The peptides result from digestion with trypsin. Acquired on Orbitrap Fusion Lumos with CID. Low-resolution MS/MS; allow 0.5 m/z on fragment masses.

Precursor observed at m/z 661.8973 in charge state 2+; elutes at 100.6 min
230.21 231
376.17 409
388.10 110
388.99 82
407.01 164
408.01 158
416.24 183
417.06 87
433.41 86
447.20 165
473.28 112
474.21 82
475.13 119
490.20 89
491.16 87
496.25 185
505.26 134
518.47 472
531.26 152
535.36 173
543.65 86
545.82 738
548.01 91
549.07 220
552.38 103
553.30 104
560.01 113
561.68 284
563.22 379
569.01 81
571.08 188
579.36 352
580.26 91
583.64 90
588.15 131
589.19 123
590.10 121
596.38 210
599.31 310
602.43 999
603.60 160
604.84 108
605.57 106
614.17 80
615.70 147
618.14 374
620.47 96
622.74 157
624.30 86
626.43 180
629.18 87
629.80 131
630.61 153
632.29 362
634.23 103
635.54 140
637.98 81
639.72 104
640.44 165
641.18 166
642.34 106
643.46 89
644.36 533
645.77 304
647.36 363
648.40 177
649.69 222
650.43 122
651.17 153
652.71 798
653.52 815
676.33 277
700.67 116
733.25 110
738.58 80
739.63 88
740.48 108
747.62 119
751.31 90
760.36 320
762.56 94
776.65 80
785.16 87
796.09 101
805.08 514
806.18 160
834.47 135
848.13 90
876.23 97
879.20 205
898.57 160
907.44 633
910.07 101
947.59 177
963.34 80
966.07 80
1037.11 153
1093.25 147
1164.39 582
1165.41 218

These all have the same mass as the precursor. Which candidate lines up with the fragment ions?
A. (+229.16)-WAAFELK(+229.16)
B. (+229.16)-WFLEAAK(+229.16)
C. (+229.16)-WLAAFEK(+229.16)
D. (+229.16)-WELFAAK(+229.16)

B - (+229.16)-WFLEAAK(+229.16). Compare the matched b and y ions: 6 for A, 12 for B, 6 for C and 8 for D.

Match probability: 0.99
Ions assigned: 376.17 [y1]; 388.10 [a1]; 416.24 [b1]; 447.20 [y2]; 563.22 [b2]; 647.36 [y4]; 652.71 [p-H2O^2]; 676.33 [b3]; 760.36 [y5]; 907.44 [y6]